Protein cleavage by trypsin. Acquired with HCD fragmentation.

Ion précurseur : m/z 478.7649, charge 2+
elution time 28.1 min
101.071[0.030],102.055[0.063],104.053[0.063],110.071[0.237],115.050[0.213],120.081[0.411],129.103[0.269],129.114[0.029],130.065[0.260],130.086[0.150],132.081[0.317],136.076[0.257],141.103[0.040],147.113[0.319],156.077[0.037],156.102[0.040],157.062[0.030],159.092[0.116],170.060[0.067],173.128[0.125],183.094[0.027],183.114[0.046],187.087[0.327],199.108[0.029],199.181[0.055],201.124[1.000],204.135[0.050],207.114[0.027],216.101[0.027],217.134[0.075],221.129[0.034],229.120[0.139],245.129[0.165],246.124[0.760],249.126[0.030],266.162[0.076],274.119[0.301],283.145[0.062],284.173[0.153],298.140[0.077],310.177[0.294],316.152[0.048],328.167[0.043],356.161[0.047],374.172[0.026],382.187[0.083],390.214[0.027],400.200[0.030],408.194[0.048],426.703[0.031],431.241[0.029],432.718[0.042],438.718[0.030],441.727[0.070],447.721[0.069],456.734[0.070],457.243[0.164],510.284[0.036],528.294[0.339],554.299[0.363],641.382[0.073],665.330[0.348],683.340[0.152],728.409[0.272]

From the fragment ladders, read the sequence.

Charge 2+ and m/z 478.7649 put the neutral mass of the precursor at 955.515 Da.

y series | from C-terminus | start H2O + H+ (19.018):
y1 147.113: +128.095 = K
y2 284.173: +137.060 = H
y3 431.241: +147.068 = F
y4 528.294: +97.053 = P
y5 641.382: +113.088 = L/I
y6 728.409: +87.027 = S
Step from the final y ion to the whole peptide (MH+): 228.11 = tentatively D + L/I, or E + V, order unknown

From the N-terminus, the b series, with one proton (1.007) as its origin:
b2 229.120: +228.113 = tentatively D + L/I, or E + V, or M + P, order unknown
b3 316.152: +87.032 = S

So far the sequence reads (228.113 Da)SLPFHK, with masses in place of the unread parts. L = Leu or Ile.

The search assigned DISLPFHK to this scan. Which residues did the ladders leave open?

228.113: DI, 228.111 by calculation
The whole peptide comes to 955.513 Da, against 955.515 measured.

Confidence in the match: 0.99
Peak assignments: 110.071: imm. H | 120.081: imm. F | 129.103: y(1)-H2O | 130.086: y(1)-NH3 | 147.113: y(1) | 201.124: a(2) | 229.120: b(2) | 266.162: y(2)-H2O | 284.173: y(2) | 298.140: b(3)-H2O | 316.152: b(3) | 382.187: internal-PFH | 431.241: y(3) | 510.284: y(4)-H2O | 528.294: y(4) | 641.382: y(5) | 728.409: y(6)